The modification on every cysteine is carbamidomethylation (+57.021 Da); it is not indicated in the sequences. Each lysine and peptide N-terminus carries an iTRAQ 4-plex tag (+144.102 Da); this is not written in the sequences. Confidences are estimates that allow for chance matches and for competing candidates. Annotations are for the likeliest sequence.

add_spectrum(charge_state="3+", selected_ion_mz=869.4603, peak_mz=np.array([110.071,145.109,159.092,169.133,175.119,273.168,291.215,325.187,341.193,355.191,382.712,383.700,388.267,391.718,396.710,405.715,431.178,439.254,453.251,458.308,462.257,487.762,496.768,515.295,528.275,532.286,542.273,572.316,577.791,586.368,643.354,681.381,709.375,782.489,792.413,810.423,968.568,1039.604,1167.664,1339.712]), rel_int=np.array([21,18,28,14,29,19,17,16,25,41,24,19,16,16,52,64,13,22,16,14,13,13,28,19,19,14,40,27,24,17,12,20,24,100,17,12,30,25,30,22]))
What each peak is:
| m/z | ion |
|---|---|
| 110.07 | H immonium |
| 145.11 | cleaved tag |
| 159.09 | W immonium |
| 175.12 | y1 |
| 273.17 | b1 |
| 325.19 | PVQ internal |
| 355.19 | b5++ |
| 396.71 | b6-H2O++ |
| 405.72 | b6++ |
| 453.25 | b7-H2O++ |
| 458.31 | y4 |
| 462.26 | b7++ |
| 515.30 | b3 |
| 542.27 | b8++ |
| 572.32 | b4 |
| 577.79 | b9++ |
| 586.37 | y5 |
| 681.38 | a5 |
| 709.38 | b5 |
| 782.49 | y7 |
| 792.41 | b6-H2O |
| 810.42 | b6 |
| 968.57 | y8 |
| 1039.60 | y9 |
| 1167.66 | y11 |
| 1339.71 | y13 |
Leading candidate: QIEGHTICALGDGAAWPVQGLIR
Estimated probability: 99%
Molecular formula: C112[13C]3H184N33[15N]O33S; Monoisotopic mass: 2605.3557 Da; Precursor mass error: +1.3 ppm; Intensity explained: 74%; Protein: NADH dehydrogenase [ubiquinone] flavoprotein 1, mitochondrial (Ndufv1, Q91YT0); Position in protein: 418-440; Order not fixed by the main ion series: I2-E3, G11-D12, G13-A14, P17-V18, G20-I22

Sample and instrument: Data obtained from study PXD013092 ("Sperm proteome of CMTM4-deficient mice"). Sample origin: Mus musculus. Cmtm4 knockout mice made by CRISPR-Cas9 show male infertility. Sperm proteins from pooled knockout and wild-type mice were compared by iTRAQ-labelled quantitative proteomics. Sample details: material: sperm; itraq mix: Cmtm4 knockout and wild type. The proteins had been digested by trypsin. Measured on Q Exactive.